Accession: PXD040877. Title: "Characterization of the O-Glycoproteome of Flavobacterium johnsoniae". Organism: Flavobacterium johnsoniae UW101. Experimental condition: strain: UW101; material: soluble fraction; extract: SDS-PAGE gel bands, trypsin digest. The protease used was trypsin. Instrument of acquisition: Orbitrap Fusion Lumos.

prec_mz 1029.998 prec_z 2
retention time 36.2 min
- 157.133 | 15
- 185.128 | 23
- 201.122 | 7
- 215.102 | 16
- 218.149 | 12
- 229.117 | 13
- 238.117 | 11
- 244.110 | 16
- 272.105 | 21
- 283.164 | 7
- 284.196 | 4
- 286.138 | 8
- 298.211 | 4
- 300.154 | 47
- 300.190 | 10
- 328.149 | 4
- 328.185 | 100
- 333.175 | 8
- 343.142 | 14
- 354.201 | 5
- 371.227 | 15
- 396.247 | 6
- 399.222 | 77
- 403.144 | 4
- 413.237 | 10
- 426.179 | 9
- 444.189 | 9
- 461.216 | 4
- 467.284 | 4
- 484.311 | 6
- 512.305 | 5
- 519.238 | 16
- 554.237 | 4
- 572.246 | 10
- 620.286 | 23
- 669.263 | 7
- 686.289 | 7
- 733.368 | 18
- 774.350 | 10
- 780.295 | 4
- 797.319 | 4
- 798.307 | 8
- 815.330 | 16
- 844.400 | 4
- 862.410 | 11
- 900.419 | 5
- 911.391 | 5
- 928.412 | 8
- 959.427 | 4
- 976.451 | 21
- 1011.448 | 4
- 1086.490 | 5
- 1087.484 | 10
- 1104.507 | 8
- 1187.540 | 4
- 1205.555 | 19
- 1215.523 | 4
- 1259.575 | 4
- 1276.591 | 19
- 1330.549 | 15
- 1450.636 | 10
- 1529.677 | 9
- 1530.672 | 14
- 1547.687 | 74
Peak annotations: internal-IA-CO = 157.133 | internal-IA = 185.128 | y2-NH3 = 201.122 | b2 = 215.102 | y2 = 218.149 | internal-DI = 229.117 | internal-PC(pam)-CO = 244.110 | internal-PC(pam) = 272.105 | internal-IAI = 298.211 | internal-DIA = 300.154 | a3 = 300.190 | b3 = 328.185 | y3 = 333.175 | internal-PC(pam)A = 343.142 | a4 = 371.227 | b4 = 399.222 | internal-TGED = 403.144 | internal-DIAI = 413.237 | internal-PC(pam)AT = 444.189 | a5 = 484.311 | b5 = 512.305 | y5 = 519.238 | internal-PC(pam)ATQ = 572.246 | y6 = 620.286 | internal-PC(pam)ATQN = 686.289 | y7 = 733.368 | y14++ = 774.350 | y8-H2O = 844.400 | y8 = 862.410 | y9-NH3 = 959.427 | y9 = 976.451 | y10-H2O = 1086.490 | y10-NH3 = 1087.484 | y10 = 1104.507 | y11-H2O = 1187.540 | y11 = 1205.555 | y12-NH3 = 1259.575 | y12 = 1276.591 | y13 = 1450.636 | y14-H2O = 1529.677 | y14-NH3 = 1530.672 | y14 = 1547.687
Proposed sequence: VDIAIPC(pam)ATQNELTGEDAK (confidence 90%)
PTMs: propionamide on C7 | Elemental formula: C86H143N23O33S | Share of listed intensity explained: 83% | Source protein: Glutamate dehydrogenase (Fjoh_0708, A5FM33) | Residues: 314-332 | Protein's organism: Flavobacterium johnsoniae | Precursor neutral mass: 2057.981 Da | Order not shown by the fragments: V1-D2, G15-E16, A18-K19